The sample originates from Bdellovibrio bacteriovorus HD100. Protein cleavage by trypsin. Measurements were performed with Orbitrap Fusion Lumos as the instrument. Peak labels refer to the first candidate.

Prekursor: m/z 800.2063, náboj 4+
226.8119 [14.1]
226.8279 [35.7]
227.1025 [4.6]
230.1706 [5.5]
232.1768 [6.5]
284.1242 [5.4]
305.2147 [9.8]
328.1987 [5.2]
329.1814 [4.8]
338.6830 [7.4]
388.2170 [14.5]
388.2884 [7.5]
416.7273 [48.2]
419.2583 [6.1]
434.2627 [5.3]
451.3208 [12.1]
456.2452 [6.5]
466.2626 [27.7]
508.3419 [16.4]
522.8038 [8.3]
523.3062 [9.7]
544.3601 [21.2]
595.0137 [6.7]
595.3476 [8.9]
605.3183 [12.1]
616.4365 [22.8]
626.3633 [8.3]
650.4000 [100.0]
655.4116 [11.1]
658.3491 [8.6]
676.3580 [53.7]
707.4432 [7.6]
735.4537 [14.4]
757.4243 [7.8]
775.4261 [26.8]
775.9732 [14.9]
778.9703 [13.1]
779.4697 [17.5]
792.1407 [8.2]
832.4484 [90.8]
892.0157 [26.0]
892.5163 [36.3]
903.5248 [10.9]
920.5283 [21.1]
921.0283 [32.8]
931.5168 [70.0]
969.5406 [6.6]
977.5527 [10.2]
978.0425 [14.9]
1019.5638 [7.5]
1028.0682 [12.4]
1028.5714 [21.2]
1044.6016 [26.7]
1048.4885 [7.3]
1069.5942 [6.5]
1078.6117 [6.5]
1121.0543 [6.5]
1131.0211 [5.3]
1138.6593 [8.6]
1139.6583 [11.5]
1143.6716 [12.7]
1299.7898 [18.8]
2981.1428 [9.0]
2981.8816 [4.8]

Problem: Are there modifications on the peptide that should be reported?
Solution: Yes, as follows: a TMTpro tag on the N-terminus, a TMTpro tag on K20 and a TMTpro tag on K23.

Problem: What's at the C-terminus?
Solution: It is lysine (K).

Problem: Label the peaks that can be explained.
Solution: 451.32 y1 +K[TMTpro], 508.34 y2 +G, 655.41 y3 +F, 544.36 y4^2+ +K[TMTpro], 1299.79 y6 +PD, 650.40 y6^2+, 735.45 y8^2+ +GL, 778.97 y9^2+ +S, 892.02 y11^2+ +PE, 595.01 y11^3+, 920.53 y12^2+ +G, 977.55 y13^2+ +N, 1028.07 y14^2+ +T, 419.26 b1 +[TMTpro]-N, 605.32 b3 +EG, 676.36 b4 +A, 775.43 b5 +V, 832.45 b6 +G, 931.52 b7 +V, 1044.60 b8 +I, 1143.67 b9 +V, 1019.56 y14-17^2+, 658.35 b4-18, 757.42 b5-18, 903.52 a7, 227.10 int PE, 284.12 int GPE, 305.21 whole tag, 595.35 y11^3+ isotope, 779.47 y9^2+ isotope, 892.52 y11^2+ isotope, 921.03 y12^2+ isotope, 1028.57 y14^2+ isotope

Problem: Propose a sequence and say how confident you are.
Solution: [TMTpro]-NEGAVGVIVTNGPESGLPDK[TMTpro]FGK[TMTpro]
Probability: 99%

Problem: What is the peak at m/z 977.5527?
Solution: m/z 977.5527 is due to y13^2+, that is, the last 13 residues (NGPESGLPDKFGK), charge 2+.